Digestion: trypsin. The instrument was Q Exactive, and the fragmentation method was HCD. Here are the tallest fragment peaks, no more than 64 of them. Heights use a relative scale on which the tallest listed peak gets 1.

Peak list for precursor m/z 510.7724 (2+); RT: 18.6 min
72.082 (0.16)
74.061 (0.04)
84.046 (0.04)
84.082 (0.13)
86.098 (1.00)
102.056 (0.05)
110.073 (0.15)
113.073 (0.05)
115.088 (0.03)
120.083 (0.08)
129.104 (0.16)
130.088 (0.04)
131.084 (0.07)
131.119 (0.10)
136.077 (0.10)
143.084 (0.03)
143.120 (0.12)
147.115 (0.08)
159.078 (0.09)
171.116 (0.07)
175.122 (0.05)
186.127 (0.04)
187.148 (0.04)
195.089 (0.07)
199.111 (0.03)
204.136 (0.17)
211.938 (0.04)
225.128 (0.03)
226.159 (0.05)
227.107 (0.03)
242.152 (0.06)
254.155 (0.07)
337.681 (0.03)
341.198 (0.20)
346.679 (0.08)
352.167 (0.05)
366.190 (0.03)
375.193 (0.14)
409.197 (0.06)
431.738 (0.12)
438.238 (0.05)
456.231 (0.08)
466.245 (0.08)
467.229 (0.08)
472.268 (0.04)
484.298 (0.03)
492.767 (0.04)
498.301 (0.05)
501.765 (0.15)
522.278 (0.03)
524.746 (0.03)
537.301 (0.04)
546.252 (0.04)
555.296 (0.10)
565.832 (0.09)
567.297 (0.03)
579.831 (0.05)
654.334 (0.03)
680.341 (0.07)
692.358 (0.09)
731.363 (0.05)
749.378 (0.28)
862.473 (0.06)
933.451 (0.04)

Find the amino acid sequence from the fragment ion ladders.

Precursor m/z 510.7724, charge 2+, neutral mass 1019.530 Da.

y series, read from the C-terminus, beginning at water plus a proton (19.018):
y1 147.115: +128.097 = K
y2 204.136: +57.021 = G
y3 341.198: +137.062 = H
y4 456.231: +115.033 = D
y5 555.296: +99.065 = V
y6 692.358: +137.062 = H
y7 749.378: +57.020 = G
y8 862.473: +113.095 = L/I
Intact peptide (MH+) less the final y ion: 158.06 = perhaps A + S, or G + T (order unknown)

Reading from the N-terminal end, the b series starts at a proton (1.007):
b2 159.078: +158.071 = perhaps A + S, or G + T (order unknown)
b(n) 466.245: +307.167 = a gap, left open
b(n) 680.341: +214.096 = perhaps D + V (order unknown)
How far from the last b ion to MH+ minus water? 322.19 = a gap, left open

Combined: [158.071 Da]LGHVDHGK. These steps give only the mass of each gap. Leu and Ile weigh the same, so both are written L.

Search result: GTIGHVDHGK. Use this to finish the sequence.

The gap of 158.071 is GT, calculated 158.069.
Whole peptide: calculated 1019.515 Da, measured 1019.530.

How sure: 0.99
Fragment annotation: {"72.08": "Imm-V", "74.06": "Imm-T", "84.08": "Imm-K-17", "86.10": "Imm-L/I", "110.07": "Imm-H", "129.10": "y_1-18", "130.09": "y_1-17", "131.08": "a_2", "143.12": "int IG-28", "147.12": "y_1", "159.08": "b_2", "171.12": "int IG", "186.13": "y_2-18", "195.09": "int GH", "204.14": "y_2", "254.16": "b_3-18", "341.20": "y_3", "346.68": "y_6^2", "352.17": "int HVD", "366.19": "y_7-18^2", "375.19": "y_7^2", "431.74": "y_8^2", "456.23": "y_4", "466.25": "b_5", "501.77": "precursor-18^2", "555.30": "y_5", "680.34": "b_7", "692.36": "y_6", "731.36": "y_7-18", "749.38": "y_7", "862.47": "y_8"}